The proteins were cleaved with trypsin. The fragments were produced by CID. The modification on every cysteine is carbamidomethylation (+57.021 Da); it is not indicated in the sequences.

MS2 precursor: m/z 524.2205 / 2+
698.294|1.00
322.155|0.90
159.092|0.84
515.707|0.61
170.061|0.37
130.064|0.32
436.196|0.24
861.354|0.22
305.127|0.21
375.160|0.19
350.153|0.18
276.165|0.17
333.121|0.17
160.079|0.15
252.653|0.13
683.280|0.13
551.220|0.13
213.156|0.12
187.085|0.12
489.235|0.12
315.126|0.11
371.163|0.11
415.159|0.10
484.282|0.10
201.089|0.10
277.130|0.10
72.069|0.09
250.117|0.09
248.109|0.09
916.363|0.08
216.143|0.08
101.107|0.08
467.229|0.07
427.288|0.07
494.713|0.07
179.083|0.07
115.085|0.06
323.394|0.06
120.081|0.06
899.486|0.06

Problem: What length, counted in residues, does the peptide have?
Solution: Residues: 7.

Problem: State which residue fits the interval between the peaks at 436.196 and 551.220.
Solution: The distance between the peaks is 115.024, which fits the residue mass of aspartate (D), 115.027.

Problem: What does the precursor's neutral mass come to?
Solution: 1046.426 Da = 2 × (m/z − 1.00728).

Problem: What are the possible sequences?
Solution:
* WYFDCTR [99%]

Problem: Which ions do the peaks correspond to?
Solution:
276.17  y2 +TR
436.20  y3 +C
551.22  y4 +D
698.29  y5 +F
861.35  y6 +Y
350.15  b2 +WY
322.16  a2
515.71  prec-NH3++
120.08  immonium F
159.09  immonium W

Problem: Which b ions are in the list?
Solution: b2.

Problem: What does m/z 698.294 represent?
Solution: What appears at m/z 698.294 is y5, namely the last 5 residues (FDCTR), charge 1+.